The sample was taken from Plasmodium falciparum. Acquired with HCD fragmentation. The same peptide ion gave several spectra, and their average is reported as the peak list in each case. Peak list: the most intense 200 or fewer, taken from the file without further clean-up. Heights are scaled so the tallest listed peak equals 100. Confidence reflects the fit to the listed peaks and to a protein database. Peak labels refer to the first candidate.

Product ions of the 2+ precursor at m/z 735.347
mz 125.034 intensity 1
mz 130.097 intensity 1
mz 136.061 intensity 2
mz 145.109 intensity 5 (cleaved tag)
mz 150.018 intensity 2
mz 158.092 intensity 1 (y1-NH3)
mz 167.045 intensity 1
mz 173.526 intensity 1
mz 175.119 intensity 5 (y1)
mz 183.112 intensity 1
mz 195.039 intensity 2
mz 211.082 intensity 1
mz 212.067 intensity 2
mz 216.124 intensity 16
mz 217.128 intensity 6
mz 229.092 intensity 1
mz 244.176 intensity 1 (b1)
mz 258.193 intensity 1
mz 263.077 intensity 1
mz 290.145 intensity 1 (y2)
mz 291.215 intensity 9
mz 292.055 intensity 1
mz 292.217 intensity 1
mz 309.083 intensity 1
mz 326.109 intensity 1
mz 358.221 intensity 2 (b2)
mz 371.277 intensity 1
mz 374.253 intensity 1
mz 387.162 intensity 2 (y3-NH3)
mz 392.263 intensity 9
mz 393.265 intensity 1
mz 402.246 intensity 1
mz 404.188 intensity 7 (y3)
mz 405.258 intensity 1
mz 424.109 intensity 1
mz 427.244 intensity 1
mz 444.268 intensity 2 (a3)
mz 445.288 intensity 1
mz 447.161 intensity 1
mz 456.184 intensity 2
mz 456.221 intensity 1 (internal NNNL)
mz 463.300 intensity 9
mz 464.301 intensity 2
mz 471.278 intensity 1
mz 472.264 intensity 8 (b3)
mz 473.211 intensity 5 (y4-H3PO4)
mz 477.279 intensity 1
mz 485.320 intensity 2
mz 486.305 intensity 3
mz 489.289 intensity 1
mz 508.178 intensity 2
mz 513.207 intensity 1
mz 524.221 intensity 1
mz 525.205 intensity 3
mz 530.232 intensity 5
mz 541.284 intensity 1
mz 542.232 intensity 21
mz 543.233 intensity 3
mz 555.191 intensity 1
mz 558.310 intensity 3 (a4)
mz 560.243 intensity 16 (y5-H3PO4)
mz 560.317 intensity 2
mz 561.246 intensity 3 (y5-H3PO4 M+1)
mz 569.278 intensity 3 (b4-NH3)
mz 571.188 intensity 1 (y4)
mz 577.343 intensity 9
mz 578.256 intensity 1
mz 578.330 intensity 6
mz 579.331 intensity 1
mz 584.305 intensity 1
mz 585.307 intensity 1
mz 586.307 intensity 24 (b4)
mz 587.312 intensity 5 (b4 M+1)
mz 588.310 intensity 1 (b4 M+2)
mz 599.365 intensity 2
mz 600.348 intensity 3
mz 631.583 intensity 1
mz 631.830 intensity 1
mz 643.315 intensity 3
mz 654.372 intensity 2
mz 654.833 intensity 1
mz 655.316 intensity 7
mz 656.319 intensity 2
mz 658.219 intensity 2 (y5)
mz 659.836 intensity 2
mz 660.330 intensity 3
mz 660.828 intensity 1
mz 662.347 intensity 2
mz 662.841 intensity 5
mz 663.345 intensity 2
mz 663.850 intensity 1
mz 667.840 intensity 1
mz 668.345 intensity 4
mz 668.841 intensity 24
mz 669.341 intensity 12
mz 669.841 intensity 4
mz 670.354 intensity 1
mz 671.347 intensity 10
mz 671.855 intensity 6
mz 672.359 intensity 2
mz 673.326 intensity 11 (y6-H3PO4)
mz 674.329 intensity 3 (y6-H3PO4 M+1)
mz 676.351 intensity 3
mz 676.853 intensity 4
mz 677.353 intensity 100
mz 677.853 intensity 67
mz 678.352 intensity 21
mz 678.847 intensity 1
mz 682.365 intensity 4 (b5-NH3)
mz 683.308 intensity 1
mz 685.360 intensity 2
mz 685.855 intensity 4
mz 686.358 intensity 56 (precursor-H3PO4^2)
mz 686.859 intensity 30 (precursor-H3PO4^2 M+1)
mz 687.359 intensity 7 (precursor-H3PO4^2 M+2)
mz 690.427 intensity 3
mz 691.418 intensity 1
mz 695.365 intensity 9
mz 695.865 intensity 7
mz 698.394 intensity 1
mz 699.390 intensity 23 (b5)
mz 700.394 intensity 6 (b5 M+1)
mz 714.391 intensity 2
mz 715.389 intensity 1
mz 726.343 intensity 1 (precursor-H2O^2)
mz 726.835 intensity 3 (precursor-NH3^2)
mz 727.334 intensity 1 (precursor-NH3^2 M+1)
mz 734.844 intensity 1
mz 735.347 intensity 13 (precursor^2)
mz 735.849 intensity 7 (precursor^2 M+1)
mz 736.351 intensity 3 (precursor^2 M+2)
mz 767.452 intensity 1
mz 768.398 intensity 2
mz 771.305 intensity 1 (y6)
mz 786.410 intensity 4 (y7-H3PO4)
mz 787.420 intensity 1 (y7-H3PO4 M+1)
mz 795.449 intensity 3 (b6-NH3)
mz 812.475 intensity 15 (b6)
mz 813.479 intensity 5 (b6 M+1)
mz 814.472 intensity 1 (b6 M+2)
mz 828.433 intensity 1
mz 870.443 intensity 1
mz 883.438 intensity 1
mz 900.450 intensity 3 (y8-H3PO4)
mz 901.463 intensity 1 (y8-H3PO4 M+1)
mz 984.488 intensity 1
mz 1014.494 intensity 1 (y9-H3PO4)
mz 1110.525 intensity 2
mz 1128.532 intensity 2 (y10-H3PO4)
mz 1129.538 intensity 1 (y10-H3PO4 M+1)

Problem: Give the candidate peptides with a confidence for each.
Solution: [iTRAQ4plex]-VNNNLISS[Phospho]NDR 98%

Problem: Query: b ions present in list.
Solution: b1, b2, b3, b4, b5 and b6.

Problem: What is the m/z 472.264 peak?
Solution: The peak at m/z 472.264 belongs to b3, i.e. the first 3 residues (VNN), charge 1+.

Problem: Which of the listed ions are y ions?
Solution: y1, y2, y3, y4, y5 and y6.